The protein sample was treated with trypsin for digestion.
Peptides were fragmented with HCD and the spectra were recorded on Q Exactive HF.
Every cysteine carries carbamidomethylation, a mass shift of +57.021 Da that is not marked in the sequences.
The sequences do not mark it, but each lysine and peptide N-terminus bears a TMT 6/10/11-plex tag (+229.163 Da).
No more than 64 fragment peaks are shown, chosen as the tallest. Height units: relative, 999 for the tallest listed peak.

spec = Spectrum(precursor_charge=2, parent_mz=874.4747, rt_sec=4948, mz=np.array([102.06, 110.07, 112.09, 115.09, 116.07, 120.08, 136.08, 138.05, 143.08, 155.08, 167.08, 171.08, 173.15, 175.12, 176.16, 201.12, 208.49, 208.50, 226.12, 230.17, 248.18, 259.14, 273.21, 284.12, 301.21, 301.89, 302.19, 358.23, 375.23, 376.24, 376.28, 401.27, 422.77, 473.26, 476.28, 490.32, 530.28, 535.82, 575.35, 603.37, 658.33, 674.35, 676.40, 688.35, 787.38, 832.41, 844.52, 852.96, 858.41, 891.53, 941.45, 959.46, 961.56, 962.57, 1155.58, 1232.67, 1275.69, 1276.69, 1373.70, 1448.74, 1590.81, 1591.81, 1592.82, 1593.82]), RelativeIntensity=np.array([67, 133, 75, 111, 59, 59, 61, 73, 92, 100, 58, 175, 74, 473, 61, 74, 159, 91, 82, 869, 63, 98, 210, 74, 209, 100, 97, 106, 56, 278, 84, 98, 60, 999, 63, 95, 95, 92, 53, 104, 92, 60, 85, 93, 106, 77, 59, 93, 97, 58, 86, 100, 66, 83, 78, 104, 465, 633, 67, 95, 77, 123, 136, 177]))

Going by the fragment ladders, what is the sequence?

With a charge of 2+, the precursor at m/z 874.4747 amounts to 1746.935 Da as a neutral molecule.

For the y series, read from the C-terminus and start from water plus a proton (19.018):
y1 175.12: +156.10 = R
y3 375.23: +200.11 = possibly L/I + S, or T + V
y4 476.28: +101.05 = T
y5 575.35: +99.07 = V
y6 676.40: +101.05 = T
y? 961.56: +285.16 = possibly E + R, or V + W
y? 1275.69: +314.13 = possibly Q + W
Gap between the last y ion and the whole peptide (MH+): 472.25 = possibly D + Q, or E + N, or G + W, after taking off the terminal +229.16

b series, reading in from the N-terminus, initial value a proton (1.007):
b1 301.21: +300.20 = A with the terminal +229.16
b2 358.23: +57.02 = G
b3 473.26: +115.03 = a mass that would fit D
b4 530.28: +57.02 = G
b5 658.33: +128.05 = Q
b6 787.38: +129.05 = E
b7 858.41: +71.03 = A
b8 959.46: +101.05 = T
b? 1373.70: +414.24 = a stretch of undetermined residues
From the final b ion to the full peptide (MH+, water subtracted): 356.23 = a stretch of undetermined residues

Between the cleavages of b 959.46 and y 676.40, by the precursor mass: 113.09 = L/I

From these steps alone: AG{115.03}GQEATLTVT{200.11}R. L = Leu or Ile.

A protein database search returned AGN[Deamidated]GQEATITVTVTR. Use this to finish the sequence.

Gap 115.03 -> N[Deamidated] (115.027)
Gap 200.11 -> VT (200.116)
Calculated mass 1746.931 Da; observed 1746.935 Da.

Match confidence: confident, 99%
Explained peaks:
102.06 → imm(E)
112.09 → imm(R-NH3)
175.12 → y(1)
230.17 → cleaved tag
259.14 → y(2)-NH3
273.21 → a(1)
301.21 → b(1)
358.23 → b(2)
375.23 → y(3)
473.26 → b(3)
476.28 → y(4)
530.28 → b(4)
575.35 → y(5)
658.33 → b(5)
676.40 → y(6)
787.38 → b(6)
858.41 → b(7)
941.45 → b(8)-H2O
959.46 → b(8)
961.56 → y(9)
1155.58 → b(10)-H2O
1275.69 → y(12)
1276.69 → y(12) isotope
1373.70 → b(12)